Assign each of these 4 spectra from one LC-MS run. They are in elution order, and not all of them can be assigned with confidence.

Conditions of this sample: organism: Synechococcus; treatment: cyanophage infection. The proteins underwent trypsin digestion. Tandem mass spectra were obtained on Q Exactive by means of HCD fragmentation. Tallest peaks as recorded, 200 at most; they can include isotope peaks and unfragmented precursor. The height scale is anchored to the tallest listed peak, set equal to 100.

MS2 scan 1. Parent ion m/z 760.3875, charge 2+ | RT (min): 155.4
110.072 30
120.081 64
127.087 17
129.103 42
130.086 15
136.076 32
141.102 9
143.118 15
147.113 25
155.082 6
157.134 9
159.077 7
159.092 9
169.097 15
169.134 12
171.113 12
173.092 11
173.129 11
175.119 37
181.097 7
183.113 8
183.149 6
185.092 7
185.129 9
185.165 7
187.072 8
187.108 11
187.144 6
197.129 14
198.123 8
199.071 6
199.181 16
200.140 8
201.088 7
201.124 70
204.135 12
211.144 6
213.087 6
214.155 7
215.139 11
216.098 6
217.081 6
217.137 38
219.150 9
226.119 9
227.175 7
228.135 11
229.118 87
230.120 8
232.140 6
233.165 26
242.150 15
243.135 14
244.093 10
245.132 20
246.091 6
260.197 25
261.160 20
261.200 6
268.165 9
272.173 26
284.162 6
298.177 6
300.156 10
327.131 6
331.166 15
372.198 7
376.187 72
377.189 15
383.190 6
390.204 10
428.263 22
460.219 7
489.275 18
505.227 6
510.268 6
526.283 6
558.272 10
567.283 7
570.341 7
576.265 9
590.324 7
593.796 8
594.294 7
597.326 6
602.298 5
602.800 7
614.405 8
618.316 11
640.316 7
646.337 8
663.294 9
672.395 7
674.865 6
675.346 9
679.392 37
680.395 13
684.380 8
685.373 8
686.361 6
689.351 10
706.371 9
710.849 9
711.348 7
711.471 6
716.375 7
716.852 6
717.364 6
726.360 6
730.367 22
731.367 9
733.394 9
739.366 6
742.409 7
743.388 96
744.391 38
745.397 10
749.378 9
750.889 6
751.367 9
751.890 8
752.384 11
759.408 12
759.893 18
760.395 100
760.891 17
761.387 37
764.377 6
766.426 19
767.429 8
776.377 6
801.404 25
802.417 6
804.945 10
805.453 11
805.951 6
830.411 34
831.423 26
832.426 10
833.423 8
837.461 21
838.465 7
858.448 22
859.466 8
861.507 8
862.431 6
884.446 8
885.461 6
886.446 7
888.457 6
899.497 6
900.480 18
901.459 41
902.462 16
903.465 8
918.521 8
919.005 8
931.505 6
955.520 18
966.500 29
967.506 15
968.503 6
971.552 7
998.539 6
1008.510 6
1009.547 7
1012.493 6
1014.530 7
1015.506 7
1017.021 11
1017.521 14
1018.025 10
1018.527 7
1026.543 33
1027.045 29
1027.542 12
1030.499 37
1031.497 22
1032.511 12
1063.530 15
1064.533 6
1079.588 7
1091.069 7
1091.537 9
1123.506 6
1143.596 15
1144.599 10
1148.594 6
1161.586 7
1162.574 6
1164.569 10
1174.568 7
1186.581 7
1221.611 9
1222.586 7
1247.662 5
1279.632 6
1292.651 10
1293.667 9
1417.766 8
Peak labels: 120.081 F immonium | 175.119 y1 | 201.124 a2 | 229.118 b2 | 230.120 b2 isotope | 372.198 y6²⁺ | 376.187 b3 | 377.189 b3 isotope | 390.204 FIE internal | 489.275 b4 | 590.324 a5 | 618.316 b5 | 646.337 y5 | 679.392 y6-CH4SO | 680.395 y6-CH4SO isotope | 689.351 b6 | 726.360 y6-NH3 | 743.388 y6 | 744.391 y6 isotope | 745.397 y6 2nd isotope | 750.889 prec-H2O²⁺ | 751.367 prec-NH3²⁺ | 766.426 y7-CH4SO | 767.429 y7-CH4SO isotope | 776.377 b7 | 837.461 y8-CH4SO | 838.465 y8-CH4SO isotope | 901.459 y8 | 902.462 y8 isotope | 903.465 y8 2nd isotope | 966.500 y9-CH4SO | 967.506 y9-CH4SO isotope | 968.503 y9-CH4SO 2nd isotope | 1012.493 y9-H2O | 1030.499 y9 | 1031.497 y9 isotope | 1079.588 y10-CH4SO | 1143.596 y10 | 1144.599 y10 isotope
Best candidate: DIFIEASPPNIM[Oxidation]R selected as M+1, 95%

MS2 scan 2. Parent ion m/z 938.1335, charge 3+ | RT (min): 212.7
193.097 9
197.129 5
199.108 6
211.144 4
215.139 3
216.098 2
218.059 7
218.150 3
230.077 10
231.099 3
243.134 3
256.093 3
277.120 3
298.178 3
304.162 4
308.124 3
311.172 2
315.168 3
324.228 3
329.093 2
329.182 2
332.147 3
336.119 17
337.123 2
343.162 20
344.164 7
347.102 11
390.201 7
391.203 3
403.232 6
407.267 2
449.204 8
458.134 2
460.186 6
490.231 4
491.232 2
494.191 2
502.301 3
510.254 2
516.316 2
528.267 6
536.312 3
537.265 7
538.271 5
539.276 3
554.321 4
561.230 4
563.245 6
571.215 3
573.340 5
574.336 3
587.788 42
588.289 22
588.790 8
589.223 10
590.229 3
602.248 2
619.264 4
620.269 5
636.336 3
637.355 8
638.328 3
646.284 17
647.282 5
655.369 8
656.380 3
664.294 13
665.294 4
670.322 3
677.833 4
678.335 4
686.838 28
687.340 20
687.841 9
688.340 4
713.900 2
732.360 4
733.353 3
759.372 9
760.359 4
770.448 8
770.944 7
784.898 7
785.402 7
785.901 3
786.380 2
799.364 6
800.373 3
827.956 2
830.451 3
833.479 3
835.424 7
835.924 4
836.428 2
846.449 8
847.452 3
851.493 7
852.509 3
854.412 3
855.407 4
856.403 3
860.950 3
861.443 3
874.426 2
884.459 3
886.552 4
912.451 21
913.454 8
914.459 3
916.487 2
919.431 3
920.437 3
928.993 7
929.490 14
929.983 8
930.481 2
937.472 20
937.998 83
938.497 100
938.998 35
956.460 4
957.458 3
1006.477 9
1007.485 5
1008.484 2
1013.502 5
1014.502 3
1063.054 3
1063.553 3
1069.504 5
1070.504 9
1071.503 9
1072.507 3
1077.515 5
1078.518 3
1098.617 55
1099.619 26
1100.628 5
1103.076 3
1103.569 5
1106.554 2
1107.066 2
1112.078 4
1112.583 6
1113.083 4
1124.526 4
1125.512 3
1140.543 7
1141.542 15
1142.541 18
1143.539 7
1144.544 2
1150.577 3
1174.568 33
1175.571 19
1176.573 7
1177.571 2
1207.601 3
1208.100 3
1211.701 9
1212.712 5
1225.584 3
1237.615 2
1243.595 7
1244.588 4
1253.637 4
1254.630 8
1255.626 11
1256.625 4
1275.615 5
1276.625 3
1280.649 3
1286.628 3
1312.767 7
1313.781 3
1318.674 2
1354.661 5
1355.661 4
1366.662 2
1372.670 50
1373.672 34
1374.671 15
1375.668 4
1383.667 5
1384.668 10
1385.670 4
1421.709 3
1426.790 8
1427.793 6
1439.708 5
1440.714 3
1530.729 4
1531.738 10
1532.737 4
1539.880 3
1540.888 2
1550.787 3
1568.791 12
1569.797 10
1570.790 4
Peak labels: 197.129 PV internal | 199.108 TP internal | 211.144 PL internal | 215.139 LT internal | 218.059 b2 | 231.099 TE internal | 243.134 EL internal | 298.178 TPV internal | 304.162 y2 | 324.228 PLL internal | 329.093 b3-H2O | 332.147 TET internal | 347.102 b3 | 403.232 y3 | 460.186 b4 | 502.301 y4 | 554.321 PLLTE internal | 561.230 a5 | 571.215 b5-H2O | 573.340 y5 | 587.788 y10²⁺ | 588.289 y10²⁺ isotope | 588.790 y10²⁺ 2nd isotope | 589.223 b5 | 590.229 b5 isotope | 655.369 PLLTET internal | 677.833 y12-H2O²⁺ | 678.335 y12-H2O²⁺ isotope | 686.838 y12²⁺ | 687.340 y12²⁺ isotope | 687.841 y12²⁺ 2nd isotope | 688.340 y12²⁺ 3rd isotope | 784.898 y14²⁺ | 785.402 y14²⁺ isotope | 785.901 y14²⁺ 2nd isotope | 799.364 b7 | 800.373 b7 isotope | 835.424 y15²⁺ | 835.924 y15²⁺ isotope | 836.428 y15²⁺ 2nd isotope | 846.449 y7 | 847.452 y7 isotope | 884.459 a8 | 912.451 b8 | 913.454 b8 isotope | 914.459 b8 2nd isotope | 1006.477 y8 | 1007.485 y8 isotope | 1008.484 y8 2nd isotope | 1013.502 b9 | 1014.502 b9 isotope | 1077.515 y9 | 1078.518 y9 isotope | 1103.076 y20-H2O²⁺ | 1103.569 y20-H2O²⁺ isotope | 1112.078 y20²⁺ | 1112.583 y20²⁺ isotope | 1113.083 y20²⁺ 2nd isotope | 1124.526 b10-H2O | 1142.541 b10 | 1143.539 b10 isotope | 1144.544 b10 2nd isotope | 1174.568 y10 | 1175.571 y10 isotope | 1176.573 y10 2nd isotope | 1177.571 y10 3rd isotope | 1225.584 b11-H2O | 1243.595 b11 | 1244.588 b11 isotope | 1275.615 y11 | 1276.625 y11 isotope | 1354.661 y12-H2O | 1355.661 y12-H2O isotope | 1372.670 y12 | 1373.672 y12 isotope | 1374.671 y12 2nd isotope | 1375.668 y12 3rd isotope | 1421.709 b13-H2O | 1439.708 b13 | 1440.714 b13 isotope | 1550.787 y14-H2O | 1568.791 y14 | 1569.797 y14 isotope | 1570.790 y14 2nd isotope
Best candidate: GC[Carbamidomethyl]ELEPLLTETPVPTPAC[Carbamidomethyl]SWAVVER selected as M+1, 99%

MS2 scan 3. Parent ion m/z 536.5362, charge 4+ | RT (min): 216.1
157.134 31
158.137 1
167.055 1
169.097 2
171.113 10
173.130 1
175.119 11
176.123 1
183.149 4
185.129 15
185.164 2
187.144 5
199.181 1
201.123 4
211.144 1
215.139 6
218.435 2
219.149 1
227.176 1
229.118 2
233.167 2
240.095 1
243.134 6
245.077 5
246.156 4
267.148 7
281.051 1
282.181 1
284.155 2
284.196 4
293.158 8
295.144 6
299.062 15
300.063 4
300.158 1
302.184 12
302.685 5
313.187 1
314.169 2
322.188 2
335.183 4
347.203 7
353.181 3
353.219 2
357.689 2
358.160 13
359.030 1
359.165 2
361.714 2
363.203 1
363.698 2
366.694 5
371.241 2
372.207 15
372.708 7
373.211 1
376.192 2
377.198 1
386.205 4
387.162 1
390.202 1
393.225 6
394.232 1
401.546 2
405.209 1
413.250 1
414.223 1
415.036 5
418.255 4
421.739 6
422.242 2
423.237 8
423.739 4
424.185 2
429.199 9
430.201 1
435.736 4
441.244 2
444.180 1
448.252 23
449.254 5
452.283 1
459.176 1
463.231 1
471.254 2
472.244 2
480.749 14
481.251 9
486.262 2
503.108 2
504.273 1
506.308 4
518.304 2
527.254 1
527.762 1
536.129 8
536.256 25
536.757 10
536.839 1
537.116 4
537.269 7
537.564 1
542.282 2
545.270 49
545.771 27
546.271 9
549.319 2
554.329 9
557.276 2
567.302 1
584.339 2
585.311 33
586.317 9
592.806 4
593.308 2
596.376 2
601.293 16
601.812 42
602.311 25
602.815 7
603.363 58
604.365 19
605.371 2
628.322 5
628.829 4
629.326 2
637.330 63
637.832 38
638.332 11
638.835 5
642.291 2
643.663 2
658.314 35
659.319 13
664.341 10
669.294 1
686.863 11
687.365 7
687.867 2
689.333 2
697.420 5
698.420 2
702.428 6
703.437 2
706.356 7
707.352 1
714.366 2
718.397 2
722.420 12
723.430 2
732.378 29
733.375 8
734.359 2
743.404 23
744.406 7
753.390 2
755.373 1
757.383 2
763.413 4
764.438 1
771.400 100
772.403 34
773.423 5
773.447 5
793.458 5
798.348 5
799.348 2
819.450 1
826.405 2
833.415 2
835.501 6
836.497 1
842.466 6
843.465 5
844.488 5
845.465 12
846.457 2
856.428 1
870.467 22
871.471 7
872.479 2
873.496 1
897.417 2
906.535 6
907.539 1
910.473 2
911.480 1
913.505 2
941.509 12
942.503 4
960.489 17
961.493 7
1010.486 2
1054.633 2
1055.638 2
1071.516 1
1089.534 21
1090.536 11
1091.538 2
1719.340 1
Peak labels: 157.134 AI-CO internal | 158.137 AI-CO internal isotope | 171.113 GL internal | 175.119 y1 | 176.123 y1 isotope | 185.129 AI internal | 187.144 a2 | 201.123 DL-CO internal | 215.139 b2 | 229.118 DL internal | 243.134 IE internal | 245.077 ED internal | 246.156 y2 | 284.155 y5-H2O²⁺ | 284.196 LVA internal | 293.158 y5²⁺ | 314.169 AIE internal | 347.203 y3 | 357.689 y6-H2O²⁺ | 358.160 IED internal | 359.165 IED internal isotope | 366.694 y6²⁺ | 371.241 b3 | 386.205 b7²⁺ | 387.162 RDN[Deamidated] internal | 401.546 y10³⁺ | 423.237 y7²⁺ | 423.739 y7²⁺ isotope | 429.199 AIED internal | 430.201 AIED internal isotope | 435.736 b8²⁺ | 444.180 RDN[Deamidated]G internal | 448.252 y4 | 449.254 y4 isotope | 471.254 b9²⁺ | 480.749 y8²⁺ | 481.251 y8²⁺ isotope | 486.262 b4 | 545.270 y9²⁺ | 545.771 y9²⁺ isotope | 546.271 y9²⁺ 2nd isotope | 567.302 y5-H2O | 585.311 y5 | 586.317 y5 isotope | 592.806 y10-H2O²⁺ | 593.308 y10-H2O²⁺ isotope | 601.293 b5 | 601.812 y10²⁺ | 602.311 y10²⁺ isotope | 602.815 y10²⁺ 2nd isotope | 628.322 y11-H2O²⁺ | 628.829 y11-H2O²⁺ isotope | 629.326 y11-H2O²⁺ 2nd isotope | 637.330 y11²⁺ | 637.832 y11²⁺ isotope | 638.332 y11²⁺ 2nd isotope | 638.835 y11²⁺ 3rd isotope | 643.663 y17³⁺ | 658.314 b6 | 659.319 b6 isotope | 686.863 y12²⁺ | 687.365 y12²⁺ isotope | 687.867 y12²⁺ 2nd isotope | 714.366 y6-H2O | 732.378 y6 | 733.375 y6 isotope | 743.404 y13²⁺ | 753.390 b7-H2O | 771.400 b7 | 772.403 b7 isotope | 845.465 y7 | 870.467 b8 | 871.471 b8 isotope | 872.479 b8 2nd isotope | 913.505 a9 | 941.509 b9 | 960.489 y8 | 961.493 y8 isotope | 1071.516 y9-H2O | 1089.534 y9 | 1090.536 y9 isotope | 1091.538 y9 2nd isotope
Best candidate: TLRDN[Deamidated]GLVAIEDLFHTTAR, 98%

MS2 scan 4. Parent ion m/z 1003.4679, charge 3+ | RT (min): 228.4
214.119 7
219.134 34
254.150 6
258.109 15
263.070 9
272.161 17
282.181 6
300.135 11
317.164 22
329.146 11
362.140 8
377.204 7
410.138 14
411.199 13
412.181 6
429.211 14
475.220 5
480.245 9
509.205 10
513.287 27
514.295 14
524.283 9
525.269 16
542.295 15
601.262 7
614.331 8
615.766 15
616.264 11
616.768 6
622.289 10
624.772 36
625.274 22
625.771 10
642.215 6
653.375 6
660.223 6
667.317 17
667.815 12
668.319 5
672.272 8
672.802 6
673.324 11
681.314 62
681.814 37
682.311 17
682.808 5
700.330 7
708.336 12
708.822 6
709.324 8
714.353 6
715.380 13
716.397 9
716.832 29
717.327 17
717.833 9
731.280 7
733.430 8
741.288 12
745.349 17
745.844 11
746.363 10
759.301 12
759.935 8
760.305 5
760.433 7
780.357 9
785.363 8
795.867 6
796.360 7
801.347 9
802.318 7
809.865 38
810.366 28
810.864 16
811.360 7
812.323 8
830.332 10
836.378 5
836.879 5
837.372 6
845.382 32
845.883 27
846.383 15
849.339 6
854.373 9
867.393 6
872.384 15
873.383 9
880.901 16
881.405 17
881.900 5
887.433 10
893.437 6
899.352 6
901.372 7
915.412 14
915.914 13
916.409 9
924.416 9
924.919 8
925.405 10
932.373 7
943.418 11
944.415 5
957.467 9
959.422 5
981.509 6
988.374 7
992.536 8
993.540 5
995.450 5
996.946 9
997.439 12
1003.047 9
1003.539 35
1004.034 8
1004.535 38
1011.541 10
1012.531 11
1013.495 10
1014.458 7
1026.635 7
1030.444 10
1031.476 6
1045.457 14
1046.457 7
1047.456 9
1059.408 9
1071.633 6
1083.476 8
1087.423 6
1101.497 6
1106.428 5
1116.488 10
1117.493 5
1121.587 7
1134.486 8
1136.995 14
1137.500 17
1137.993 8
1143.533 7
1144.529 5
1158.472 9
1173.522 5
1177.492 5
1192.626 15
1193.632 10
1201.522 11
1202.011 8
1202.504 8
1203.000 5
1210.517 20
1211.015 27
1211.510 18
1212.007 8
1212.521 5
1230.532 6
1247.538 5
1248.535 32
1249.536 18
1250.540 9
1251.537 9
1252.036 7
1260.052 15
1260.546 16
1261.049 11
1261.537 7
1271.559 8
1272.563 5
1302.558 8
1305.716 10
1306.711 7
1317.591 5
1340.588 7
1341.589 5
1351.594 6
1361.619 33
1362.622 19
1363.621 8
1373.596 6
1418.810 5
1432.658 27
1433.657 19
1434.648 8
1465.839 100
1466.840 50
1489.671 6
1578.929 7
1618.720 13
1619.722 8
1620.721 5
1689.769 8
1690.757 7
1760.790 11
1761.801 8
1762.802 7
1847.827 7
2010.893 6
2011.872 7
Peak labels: 219.134 y2 | 258.109 AGE internal | 263.070 DM[Oxidation] internal | 272.161 y3-H2O | 300.135 b2-NH3 | 317.164 b2 | 329.146 AGEA internal | 362.140 DM[Oxidation]V internal | 377.204 y4 | 410.138 FDM[Oxidation] internal | 475.220 DM[Oxidation]VI internal | 509.205 FDM[Oxidation]V internal | 513.287 b4 | 514.295 b4 isotope | 614.331 b5 | 615.766 b11-H2O²⁺ | 616.264 b11-H2O²⁺ isotope | 616.768 b11-H2O²⁺ 2nd isotope | 624.772 b11²⁺ | 625.274 b11²⁺ isotope | 625.771 b11²⁺ 2nd isotope | 672.802 b12-NH3²⁺ | 681.314 b12²⁺ | 681.814 b12²⁺ isotope | 682.311 b12²⁺ 2nd isotope | 682.808 b12²⁺ 3rd isotope | 715.380 b6 | 716.832 b13²⁺ | 717.327 b13²⁺ isotope | 717.833 b13²⁺ 2nd isotope | 745.349 b14²⁺ | 745.844 b14²⁺ isotope | 801.347 b15-NH3²⁺ | 809.865 b15²⁺ | 810.366 b15²⁺ isotope | 810.864 b15²⁺ 2nd isotope | 811.360 b15²⁺ 3rd isotope | 836.378 b16-H2O²⁺ | 836.879 b16-H2O²⁺ isotope | 845.382 b16²⁺ | 845.883 b16²⁺ isotope | 846.383 b16²⁺ 2nd isotope | 872.384 b17-NH3²⁺ | 880.901 b17²⁺ | 881.405 b17²⁺ isotope | 881.900 b17²⁺ 2nd isotope | 887.433 b8 | 915.412 b18-H2O²⁺ | 915.914 b18-H2O²⁺ isotope | 916.409 b18-H2O²⁺ 2nd isotope | 924.416 b18²⁺ | 924.919 b18²⁺ isotope | 996.946 b19-H2O²⁺ | 997.439 b19-H2O²⁺ isotope | 1047.456 b9 | 1116.488 b10-H2O | 1117.493 b10-H2O isotope | 1134.486 b10 | 1136.995 b21²⁺ | 1137.500 b21²⁺ isotope | 1137.993 b21²⁺ 2nd isotope | 1143.533 y10-H2O | 1144.529 y10-H2O isotope | 1210.517 b22²⁺ | 1211.015 b22²⁺ isotope | 1211.510 b22²⁺ 2nd isotope | 1212.007 b22²⁺ 3rd isotope | 1230.532 b11-H2O | 1248.535 b11 | 1249.536 b11 isotope | 1250.540 b11 2nd isotope | 1251.537 b23-NH3²⁺ | 1252.036 b23-NH3²⁺ isotope | 1260.052 b23²⁺ | 1260.546 b23²⁺ isotope | 1261.049 b23²⁺ 2nd isotope | 1351.594 b25-NH3²⁺ | 1361.619 b12 | 1362.622 b12 isotope | 1363.621 b12 2nd isotope | 1432.658 b13 | 1433.657 b13 isotope | 1434.648 b13 2nd isotope | 1489.671 b14 | 1618.720 b15 | 1619.722 b15 isotope | 1620.721 b15 2nd isotope | 1689.769 b16 | 1760.790 b17 | 1761.801 b17 isotope | 1762.802 b17 2nd isotope | 1847.827 b18 | 2010.893 b19
Best candidate: [Carbamidomethyl]-KMPVTTGDC[Carbamidomethyl]SNIAGEAASYFDM[Oxidation]VISAIS, 50% / K[Carbamidomethyl]MPVTTGDC[Carbamidomethyl]SNIAGEAASYFDM[Oxidation]VISAIS, 15% / KM[Carbamidomethyl]PVTTGDC[Carbamidomethyl]SNIAGEAASYFDM[Oxidation]VISAIS, 5%
The peaks do not settle the modification site.